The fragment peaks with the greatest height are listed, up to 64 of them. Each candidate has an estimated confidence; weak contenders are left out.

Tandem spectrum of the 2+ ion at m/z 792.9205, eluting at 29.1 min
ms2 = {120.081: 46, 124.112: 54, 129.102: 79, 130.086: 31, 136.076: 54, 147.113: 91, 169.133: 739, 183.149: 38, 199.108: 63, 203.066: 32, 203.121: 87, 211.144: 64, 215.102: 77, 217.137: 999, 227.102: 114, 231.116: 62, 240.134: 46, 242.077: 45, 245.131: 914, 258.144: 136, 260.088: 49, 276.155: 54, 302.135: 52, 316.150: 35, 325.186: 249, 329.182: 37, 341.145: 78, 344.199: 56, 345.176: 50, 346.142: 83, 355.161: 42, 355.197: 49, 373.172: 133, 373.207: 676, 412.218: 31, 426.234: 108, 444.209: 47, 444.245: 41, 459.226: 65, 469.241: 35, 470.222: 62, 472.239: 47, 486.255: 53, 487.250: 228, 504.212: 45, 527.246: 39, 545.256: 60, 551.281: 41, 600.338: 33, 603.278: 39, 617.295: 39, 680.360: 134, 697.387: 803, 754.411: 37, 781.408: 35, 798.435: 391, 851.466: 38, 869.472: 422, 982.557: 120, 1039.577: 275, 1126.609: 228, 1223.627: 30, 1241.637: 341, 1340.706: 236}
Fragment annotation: 129.102: y1-H2O, 130.086: y1-NH3, 147.113: y1, 183.149: int. PL-CO, 199.108: int. TP, 203.066: int. DS, 203.121: int. MV-CO, 211.144: int. PL, 215.102: int. VD, 217.137: a2, 227.102: int. PE, 231.116: int. MV, 242.077: int. DSG-H2O, 245.131: b2, 258.144: y2-H2O, 260.088: int. DSG, 276.155: y2, 302.135: int. VDS, 325.186: int. PLN, 329.182: int. SGLA, 341.145: int. NPE, 344.199: b3, 346.142: int. MVD, 355.197: y3-H2O, 373.172: int. DSGL, 373.207: y3, 426.234: y8-H2O(2+), 459.226: b4, 469.241: y4-H2O, 470.222: y4-NH3, 487.250: y4, 551.281: int. PLNPE, 600.338: y5, 603.278: b6, 680.360: y6-NH3, 697.387: y6, 781.408: y7-NH3, 798.435: y7, 851.466: y8-H2O, 869.472: y8, 982.557: y9, 1039.577: y10, 1126.609: y11, 1223.627: y12-H2O, 1241.637: y12, 1340.706: y13
Top hit: LMVDSGLATPLNPEK - very strong, 99%
Elemental formula: C69H117N17O23S
Calculated mass: 1583.8229 Da
Bond coverage: 13 of 14
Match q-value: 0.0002
Species: Acetivibrio thermocellus

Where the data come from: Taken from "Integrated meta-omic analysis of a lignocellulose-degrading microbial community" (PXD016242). Conditions of this sample: organism: SEM1b microbial consortium (Ruminiclostridium thermocellum, Coprothermobacter proteolyticus, Methanothermobacter thermautotrophicus and others); material: cells from culture; medium: spruce cellulose medium; time: 13 h. Proteins were subjected to digestion with trypsin. Fragment spectra were generated by HCD and measured on Q Exactive.